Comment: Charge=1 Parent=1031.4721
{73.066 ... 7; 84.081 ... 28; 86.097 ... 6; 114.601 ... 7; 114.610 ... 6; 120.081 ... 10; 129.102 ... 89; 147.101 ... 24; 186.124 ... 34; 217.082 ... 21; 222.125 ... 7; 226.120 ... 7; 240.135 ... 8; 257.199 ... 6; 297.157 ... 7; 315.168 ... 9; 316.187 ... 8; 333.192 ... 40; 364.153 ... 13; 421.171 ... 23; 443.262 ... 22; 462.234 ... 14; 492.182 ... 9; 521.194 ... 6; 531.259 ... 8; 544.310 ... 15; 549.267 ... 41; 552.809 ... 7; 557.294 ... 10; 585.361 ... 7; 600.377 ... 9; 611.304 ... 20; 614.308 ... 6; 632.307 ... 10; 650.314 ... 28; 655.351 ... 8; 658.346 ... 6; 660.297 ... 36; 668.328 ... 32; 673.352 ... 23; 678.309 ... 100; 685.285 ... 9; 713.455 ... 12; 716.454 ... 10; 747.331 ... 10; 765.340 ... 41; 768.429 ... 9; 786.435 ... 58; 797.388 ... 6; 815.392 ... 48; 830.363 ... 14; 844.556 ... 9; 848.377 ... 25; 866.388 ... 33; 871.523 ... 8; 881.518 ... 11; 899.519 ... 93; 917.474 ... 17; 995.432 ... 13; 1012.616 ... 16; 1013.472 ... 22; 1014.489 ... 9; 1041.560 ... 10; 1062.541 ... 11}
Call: SEFGKESTF
Confidence: 99%
Lower-ranked matches: nothing close
Mods: none; Formula: C46H66N10O17; Protein: Protein PRR14L (PRR14L, Q5THK1); Protein positions: 1206-1214; Species: Homo sapiens; Measured neutral mass: 1030.465 Da
Labelled peaks:
- immonium K-NH3, 84.08
- immonium F, 120.08
- int GK, 186.12
- b(2), 217.08
- int GKE-H2O, 297.16
- int GKE, 315.17
- int FGK, 333.19
- b(3), 364.15
- b(4), 421.17
- int EFGK, 462.23
- b(5)-H2O, 531.26
- b(5), 549.27
- y(5), 611.30
- y(6)-H2O, 650.31
- b(6)-H2O, 660.30
- y(6), 668.33
- b(6), 678.31
- b(7)-H2O, 747.33
- b(7), 765.34
- y(7)-H2O, 797.39
- y(7), 815.39
- b(8)-H2O, 848.38
- b(8), 866.39

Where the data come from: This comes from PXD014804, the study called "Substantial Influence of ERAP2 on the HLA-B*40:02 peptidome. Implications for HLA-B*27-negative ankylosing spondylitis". The biological material was derived from Homo sapiens. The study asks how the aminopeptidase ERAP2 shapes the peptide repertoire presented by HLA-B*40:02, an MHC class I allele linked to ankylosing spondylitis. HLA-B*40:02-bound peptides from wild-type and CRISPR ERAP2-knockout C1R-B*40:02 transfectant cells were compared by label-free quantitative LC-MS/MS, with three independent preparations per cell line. Sample details: strain: HMy2.C1R transfected with HLA-B*40:02; material: B lymphoblastoid cells; extract: HLA class I-bound peptides (W6/32 immunoaffinity, acid elution). The peptides were analyzed without enzymatic digestion. Data were collected with HCD fragmentation on Q Exactive.